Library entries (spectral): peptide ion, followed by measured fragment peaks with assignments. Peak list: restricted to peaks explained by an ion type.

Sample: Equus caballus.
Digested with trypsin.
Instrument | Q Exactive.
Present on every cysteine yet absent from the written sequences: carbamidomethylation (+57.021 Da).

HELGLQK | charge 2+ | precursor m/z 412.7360
[110.0718,21] <Imm-H>; [129.1027,25] <y1-H2O>; [130.0866,16] <y1-NH3>; [143.1182,100] <int LG-CO>; [147.1130,10] <y1>; [171.1130,11] <int LG>
[249.0987,23] <b2-H2O>; [257.1609,5] <y2-H2O>; [258.1452,11] <y2-NH3>; [267.1091,29] <b2>; [275.1715,12] <y2>; [362.1830,11] <b3-H2O>
[380.1935,28] <b3>; [388.2558,10] <y3>; [437.2149,8] <b4>
Probability correct: 0.95